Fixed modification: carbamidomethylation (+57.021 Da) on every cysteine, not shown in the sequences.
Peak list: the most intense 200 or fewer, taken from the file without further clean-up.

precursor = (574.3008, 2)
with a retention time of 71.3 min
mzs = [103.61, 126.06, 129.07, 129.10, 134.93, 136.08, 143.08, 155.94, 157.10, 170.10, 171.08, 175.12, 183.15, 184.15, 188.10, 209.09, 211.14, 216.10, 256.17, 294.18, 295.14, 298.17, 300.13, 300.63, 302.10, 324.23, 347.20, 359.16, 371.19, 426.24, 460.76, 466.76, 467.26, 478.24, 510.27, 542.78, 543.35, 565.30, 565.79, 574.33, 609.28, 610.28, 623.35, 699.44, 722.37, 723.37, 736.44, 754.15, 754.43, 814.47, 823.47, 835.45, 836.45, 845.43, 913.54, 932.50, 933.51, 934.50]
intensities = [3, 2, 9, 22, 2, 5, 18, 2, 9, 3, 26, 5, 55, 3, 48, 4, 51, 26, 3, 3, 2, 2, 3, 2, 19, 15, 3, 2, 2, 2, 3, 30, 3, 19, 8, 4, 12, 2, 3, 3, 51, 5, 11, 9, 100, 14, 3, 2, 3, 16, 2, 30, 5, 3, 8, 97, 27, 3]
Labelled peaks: 175.12: y1, 347.20: y3, 478.24: y4, 609.28: y5, 722.37: y6, 835.45: y7, 932.50: y8, 466.76: y8^2+, 216.10: b2, 188.10: a2, 565.30: prec-H2O^2+, 565.79: prec-NH3^2+, 183.15: internal PI-CO, 211.14: internal PI, 324.23: internal PII, 184.15: internal PI-CO isotope, 467.26: y8^2+ isotope, 723.37: y6 isotope, 836.45: y7 isotope, 933.51: y8 isotope
Proposed sequence: NTPIIMMTAR, 99%
Modified residues: none; Mass error: -1.6 ppm; Bonds covered: 7 of 9; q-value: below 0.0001; Source protein: DNA-binding response regulator (BSQ49_07230, A0A3S6QPU3); Measured neutral mass: 1146.587 Da

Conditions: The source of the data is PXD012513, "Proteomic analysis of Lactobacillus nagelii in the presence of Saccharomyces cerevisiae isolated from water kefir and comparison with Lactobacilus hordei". Experimental condition: organism: Liquorilactobacillus hordei; strain: TMW 1.1822; material: whole culture cells; treatment: none (single culture); time: 10 hour; medium: water kefir medium. The protease used was trypsin. Acquisition: HCD on Q Exactive HF.